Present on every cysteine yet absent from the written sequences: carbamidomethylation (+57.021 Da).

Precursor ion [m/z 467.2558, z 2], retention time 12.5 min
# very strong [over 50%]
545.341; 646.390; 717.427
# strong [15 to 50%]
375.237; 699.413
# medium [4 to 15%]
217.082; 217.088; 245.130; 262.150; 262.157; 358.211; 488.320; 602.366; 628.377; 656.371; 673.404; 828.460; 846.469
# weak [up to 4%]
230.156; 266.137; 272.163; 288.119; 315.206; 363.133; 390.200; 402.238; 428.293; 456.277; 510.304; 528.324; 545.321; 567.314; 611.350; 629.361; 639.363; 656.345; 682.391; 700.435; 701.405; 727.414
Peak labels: y2 = 262.150, y3 = 375.237, y4 = 488.320, y5 = 545.341, y6 = 646.390, y7 = 717.427, y8 = 846.469, b2 = 217.082, b3 = 288.119, y3-NH3 = 358.211, y6-H2O = 628.377, y6-NH3 = 629.361, y7-H2O = 699.413, y8-H2O = 828.460, int TGI = 272.163
Candidate sequences: {"SEATGILSR": "99%"}
PTMs: none
Formula: C38H68N12O15
Monoisotopic mass: 932.4927 Da
Precursor mass error: +4.6 ppm
Bond coverage: 7 of 8
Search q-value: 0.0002

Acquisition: Peptides were generated by digestion with trypsin. MS instrument: timsTOF Pro.